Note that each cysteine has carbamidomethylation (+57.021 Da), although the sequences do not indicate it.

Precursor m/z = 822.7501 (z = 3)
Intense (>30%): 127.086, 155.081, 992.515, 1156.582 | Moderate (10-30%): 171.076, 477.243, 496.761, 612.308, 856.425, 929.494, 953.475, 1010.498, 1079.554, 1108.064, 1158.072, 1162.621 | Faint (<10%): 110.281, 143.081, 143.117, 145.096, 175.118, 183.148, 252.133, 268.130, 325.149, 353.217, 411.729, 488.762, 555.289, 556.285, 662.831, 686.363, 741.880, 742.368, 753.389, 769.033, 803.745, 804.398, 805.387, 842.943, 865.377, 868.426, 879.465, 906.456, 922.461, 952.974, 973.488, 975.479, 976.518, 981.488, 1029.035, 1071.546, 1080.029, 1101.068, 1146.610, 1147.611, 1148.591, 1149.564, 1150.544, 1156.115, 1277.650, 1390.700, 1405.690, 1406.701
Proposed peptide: GPP(+15.99)GPVGPSGKDGANGIP(+15.99)GPIGP(+15.99)P(+15.99)GPR (confidence 0.15); else GPP(+15.99)GPVGPSGKDGANGIP(+15.99)GPIGPP(+15.99)GP(+15.99)R (confidence 0.15); else other (confidence 0.70)
Precursor neutral mass: 2465.228 Da
Peaks accounted for, assuming the first: 127.086 is a2+ | 143.081 is internal P(+15.99)G-CO | 155.081 is b2+ | 171.076 is internal P(+15.99)G | 175.118 is y1+ | 268.130 is b3+ | 325.149 is b4+ | 411.729 is y8++ | 496.761 is y10++ | 555.289 is y5+ | 612.308 is y6+ | 803.745 is y26+++ | 879.465 is y9+ | 973.488 is y21++ | 975.479 is y10-NH3+ | 992.515 is y10+ | 1071.546 is y23++ | 1156.582 is y25++ | 1162.621 is y12+

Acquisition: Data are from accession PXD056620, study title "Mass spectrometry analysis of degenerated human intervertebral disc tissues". This sample is of Homo sapiens origin. Experimental condition: material: intervertebral disc; clinical group: degenerative disc disease. Protein digestion was performed with trypsin. Instrument and fragmentation method: Q Exactive HF, HCD.